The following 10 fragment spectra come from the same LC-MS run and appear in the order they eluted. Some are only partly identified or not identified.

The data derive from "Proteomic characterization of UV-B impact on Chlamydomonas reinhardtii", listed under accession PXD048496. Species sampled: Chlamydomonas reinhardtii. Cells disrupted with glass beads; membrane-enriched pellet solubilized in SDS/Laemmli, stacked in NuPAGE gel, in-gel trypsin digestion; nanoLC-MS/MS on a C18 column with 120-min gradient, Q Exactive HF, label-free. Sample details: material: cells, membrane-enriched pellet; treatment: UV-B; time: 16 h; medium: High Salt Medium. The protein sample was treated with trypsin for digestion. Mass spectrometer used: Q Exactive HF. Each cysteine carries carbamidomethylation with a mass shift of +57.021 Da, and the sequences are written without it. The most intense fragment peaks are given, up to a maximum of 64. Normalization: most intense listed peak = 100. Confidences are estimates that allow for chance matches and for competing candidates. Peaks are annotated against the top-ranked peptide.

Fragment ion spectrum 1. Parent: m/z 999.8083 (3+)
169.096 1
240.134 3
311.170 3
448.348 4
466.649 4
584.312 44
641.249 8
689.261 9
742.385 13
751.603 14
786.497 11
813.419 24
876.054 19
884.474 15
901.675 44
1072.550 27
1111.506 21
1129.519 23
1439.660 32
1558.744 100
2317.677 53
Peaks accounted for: int(AP) = 169.10 | b2-NH3+ = 240.13 | int(APAA) = 311.17 | y6+ = 584.31 | y8+ = 742.39 | y9+ = 813.42 | y10+ = 884.47 | y12+ = 1072.55 | b11-H2O+ = 1111.51 | b11+ = 1129.52 | b15+ = 1439.66 | y18+ = 1558.74
Best candidate: KQQEAEEAGSAPAAAPSSSGATSAASAPPAGSR (tentative)

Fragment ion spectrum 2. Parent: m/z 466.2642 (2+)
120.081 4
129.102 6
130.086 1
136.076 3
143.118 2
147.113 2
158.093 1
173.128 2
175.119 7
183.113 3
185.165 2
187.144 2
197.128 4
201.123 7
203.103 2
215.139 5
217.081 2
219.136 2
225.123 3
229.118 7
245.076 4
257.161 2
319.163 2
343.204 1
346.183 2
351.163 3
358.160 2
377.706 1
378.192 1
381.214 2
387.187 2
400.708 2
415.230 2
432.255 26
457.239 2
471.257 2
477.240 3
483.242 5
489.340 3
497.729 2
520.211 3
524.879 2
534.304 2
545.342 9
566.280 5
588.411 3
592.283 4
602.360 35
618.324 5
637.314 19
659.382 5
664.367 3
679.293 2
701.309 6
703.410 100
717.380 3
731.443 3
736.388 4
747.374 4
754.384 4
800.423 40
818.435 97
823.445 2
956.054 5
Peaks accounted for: y1-NH3+ = 158.09 | y1+ = 175.12 | a2+ = 201.12 | int(DT) = 217.08 | b2+ = 229.12 | y2-NH3+ = 257.16 | y7-H2O++ = 343.20 | b4+ = 387.19 | y4-NH3+ = 415.23 | y4+ = 432.26 | y5+ = 545.34 | y6+ = 602.36 | y7+ = 703.41 | y8-H2O+ = 800.42 | y8+ = 818.44
Best candidate: IDTGLGTVR (confident)
Modified residues: none
Theoretical neutral mass: 930.5134 Da
Backbone bonds with an ion: 6 of 8
Protein: BAR domain-containing protein (CHLRE_09g392500v5, A8IZS7)
Residues: 60-68

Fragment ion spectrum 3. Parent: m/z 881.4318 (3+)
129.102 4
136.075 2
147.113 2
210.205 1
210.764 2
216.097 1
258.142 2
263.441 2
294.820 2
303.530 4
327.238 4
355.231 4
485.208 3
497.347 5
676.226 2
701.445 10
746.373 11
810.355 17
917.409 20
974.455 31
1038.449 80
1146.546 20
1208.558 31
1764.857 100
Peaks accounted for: y1-H2O+ = 129.10 | Y immonium = 136.08 | y1+ = 147.11 | y2-NH3+ = 258.14 | b3+ = 327.24 | b5+ = 497.35 | b7+ = 701.45 | b14++ = 746.37 | y7+ = 810.36 | y10-CH4SO+ = 974.46 | y10+ = 1038.45 | y12+ = 1208.56
Best candidate: VKVVAGFAENQQYGLGGNSM[Oxidation]TEAQK (fairly confident)
Modified residues: oxidation on M20
Theoretical neutral mass: 2641.2806 Da
Backbone bonds with an ion: 8 of 24
Protein: Uncharacterized protein (CHLRE_07g315150v5, A8I686)
Residues: 123-147

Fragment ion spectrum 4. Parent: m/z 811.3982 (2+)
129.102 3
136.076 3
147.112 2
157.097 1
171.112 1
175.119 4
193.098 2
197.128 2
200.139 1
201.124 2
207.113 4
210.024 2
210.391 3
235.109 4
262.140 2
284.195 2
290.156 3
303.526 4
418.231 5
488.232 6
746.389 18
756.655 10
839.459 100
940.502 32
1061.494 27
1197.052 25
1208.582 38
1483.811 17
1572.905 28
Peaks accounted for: y1-H2O+ = 129.10 | y1+ = 147.11 | int(GV) = 157.10 | int(VA) = 171.11 | int(PV) = 197.13 | int(VT) = 201.12 | a2+ = 207.11 | b2+ = 235.11 | y2+ = 262.14 | y4+ = 418.23 | y9+ = 839.46 | y10+ = 940.50
Best candidate: SFTSCVTPGPVAGVDK (fairly confident)
Modified residues: only the fixed ones
Theoretical neutral mass: 1620.7818 Da
Backbone bonds with an ion: 6 of 15

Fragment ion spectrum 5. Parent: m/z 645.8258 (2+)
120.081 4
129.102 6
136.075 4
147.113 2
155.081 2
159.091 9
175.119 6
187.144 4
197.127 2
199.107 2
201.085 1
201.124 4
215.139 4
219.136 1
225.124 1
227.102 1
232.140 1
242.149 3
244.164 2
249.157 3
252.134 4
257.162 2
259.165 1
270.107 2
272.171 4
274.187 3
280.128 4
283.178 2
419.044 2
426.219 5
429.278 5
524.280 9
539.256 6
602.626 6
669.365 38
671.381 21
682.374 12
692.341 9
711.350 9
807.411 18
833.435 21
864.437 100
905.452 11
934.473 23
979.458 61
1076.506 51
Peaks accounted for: Y immonium = 136.08 | int(GP) = 155.08 | W immonium = 159.09 | y1+ = 175.12 | a2+ = 187.14 | b2-H2O+ = 197.13 | int(TP) = 199.11 | b2+ = 215.14 | int(PDG) = 270.11 | y4+ = 524.28 | y5-H2O+ = 692.34 | y6+ = 807.41 | y7+ = 864.44 | y8+ = 979.46 | y9+ = 1076.51
Best candidate: LTPDGPWSVYR (confident)
Modified residues: none
Theoretical neutral mass: 1289.6404 Da
Backbone bonds with an ion: 6 of 10

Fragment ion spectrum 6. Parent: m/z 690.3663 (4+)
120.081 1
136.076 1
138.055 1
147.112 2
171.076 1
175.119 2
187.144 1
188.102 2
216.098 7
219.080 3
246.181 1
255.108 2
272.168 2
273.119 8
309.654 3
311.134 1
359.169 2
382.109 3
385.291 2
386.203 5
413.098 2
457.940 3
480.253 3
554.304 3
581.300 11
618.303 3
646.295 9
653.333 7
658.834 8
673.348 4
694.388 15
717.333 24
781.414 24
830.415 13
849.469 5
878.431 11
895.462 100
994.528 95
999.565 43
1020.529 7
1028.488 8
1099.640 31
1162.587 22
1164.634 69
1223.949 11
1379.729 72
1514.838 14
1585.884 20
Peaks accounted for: y1+ = 147.11 | y2+ = 246.18 | b6++ = 359.17 | a5+ = 618.30 | b5+ = 646.30 | b6-CH4SO+ = 653.33 | b6+ = 717.33 | b7+ = 830.42 | b9-NH3+ = 1028.49 | y10+ = 1099.64 | y14+ = 1514.84 | y15+ = 1585.88
Best candidate: M[Oxidation]RDQVALTNQATLSNPDKTVAELVK (fairly confident)
Modified residues: oxidation on M1
Theoretical neutral mass: 2757.4331 Da
Backbone bonds with an ion: 8 of 24
Another precursor seems to contribute: NTGLVNSLTAYAR/2 at m/z 690.37, with y1+ = 175.12 | b2+ = 216.10 | b3+ = 273.12 | b4+ = 386.20 | y4+ = 480.25 | y5+ = 581.30 | y6+ = 694.39 | y7+ = 781.41 | y8+ = 895.46 | y9+ = 994.53 | y11+ = 1164.63

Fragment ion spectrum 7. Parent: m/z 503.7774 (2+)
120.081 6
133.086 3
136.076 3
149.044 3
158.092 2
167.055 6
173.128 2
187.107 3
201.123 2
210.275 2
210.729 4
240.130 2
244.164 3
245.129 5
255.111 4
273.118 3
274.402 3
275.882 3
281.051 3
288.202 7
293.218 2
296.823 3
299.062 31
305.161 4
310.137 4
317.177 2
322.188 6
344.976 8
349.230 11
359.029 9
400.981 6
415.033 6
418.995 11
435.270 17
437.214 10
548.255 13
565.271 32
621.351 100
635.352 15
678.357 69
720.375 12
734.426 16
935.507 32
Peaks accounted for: F immonium = 120.08 | a3+ = 158.09 | b4-H2O+ = 255.11 | b4+ = 273.12 | y2-NH3+ = 305.16 | y2+ = 322.19 | y3+ = 435.27 | y4+ = 621.35 | y5+ = 734.43 | y8+ = 935.51
Best candidate: AGGSIWLFR (confident)
Modified residues: none
Theoretical neutral mass: 1005.5396 Da
Backbone bonds with an ion: 5 of 8
Protein: CRM domain-containing protein (CHLRE_14g630301v5, A0A2K3CYN2)
Residues: 514-522

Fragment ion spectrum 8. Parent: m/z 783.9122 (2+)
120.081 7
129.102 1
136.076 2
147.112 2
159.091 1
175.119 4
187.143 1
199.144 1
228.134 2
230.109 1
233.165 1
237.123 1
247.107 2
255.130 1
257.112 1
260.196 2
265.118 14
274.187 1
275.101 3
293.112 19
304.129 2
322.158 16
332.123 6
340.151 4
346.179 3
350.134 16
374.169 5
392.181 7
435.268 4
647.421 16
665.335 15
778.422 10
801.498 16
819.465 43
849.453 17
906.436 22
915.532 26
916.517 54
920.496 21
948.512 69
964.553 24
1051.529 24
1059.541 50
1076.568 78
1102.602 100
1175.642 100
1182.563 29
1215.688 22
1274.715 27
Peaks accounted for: F immonium = 120.08 | Y immonium = 136.08 | y1+ = 175.12 | int(VV) = 199.14 | int(VQ) = 228.13 | a2+ = 265.12 | b2-H2O+ = 275.10 | b2+ = 293.11 | b3-H2O+ = 374.17 | b3+ = 392.18 | y3+ = 435.27 | y5+ = 647.42 | y7+ = 819.47 | y8+ = 948.51 | y9-NH3+ = 1059.54 | y9+ = 1076.57 | y10+ = 1175.64 | y11+ = 1274.72
Best candidate: EYVVQEGDVLLFR (confident)
Modified residues: none
Theoretical neutral mass: 1565.8090 Da
Backbone bonds with an ion: 8 of 12
Protein: Obg-like ATPase 1 (CHLRE_13g562150v5, A0A2K3CYZ7)
Residues: 388-400

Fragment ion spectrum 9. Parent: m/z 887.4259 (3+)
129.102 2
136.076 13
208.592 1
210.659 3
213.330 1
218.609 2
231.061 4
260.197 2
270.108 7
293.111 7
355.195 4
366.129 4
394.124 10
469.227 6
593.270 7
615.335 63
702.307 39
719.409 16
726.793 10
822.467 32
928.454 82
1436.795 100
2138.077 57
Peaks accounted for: y1-H2O+ = 129.10 | Y immonium = 136.08 | b2+ = 231.06 | y2+ = 260.20 | int(PGD) = 270.11 | int(YE) = 293.11 | a3+ = 366.13 | b3+ = 394.12 | int(PEEL) = 469.23 | y5+ = 615.34 | y8+ = 928.45 | y13+ = 1436.80 | y20+ = 2138.08
Best candidate: DDYEPGDLGFDPLGLKPTDPEELK (fairly confident)
Modified residues: none
Theoretical neutral mass: 2659.2541 Da
Backbone bonds with an ion: 7 of 23

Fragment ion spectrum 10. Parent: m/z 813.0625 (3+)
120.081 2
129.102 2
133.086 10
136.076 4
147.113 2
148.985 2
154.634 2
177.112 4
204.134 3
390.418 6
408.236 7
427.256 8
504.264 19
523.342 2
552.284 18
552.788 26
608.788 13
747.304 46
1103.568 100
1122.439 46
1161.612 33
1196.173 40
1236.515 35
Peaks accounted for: y1-H2O+ = 129.10 | Y immonium = 136.08 | y1+ = 147.11 | y2+ = 204.13 | y10++ = 552.28 | b6+ = 747.30 | y10+ = 1103.57 | b9+ = 1122.44
Best candidate: MDSHLYPDYLVPPNYDSLLGK (fairly confident)
Modified residues: none
Theoretical neutral mass: 2436.1671 Da
Backbone bonds with an ion: 5 of 20
Protein: Biotin carboxylase (CHLRE_08g359350v5, A0A2K3DGE7)
Residues: 409-429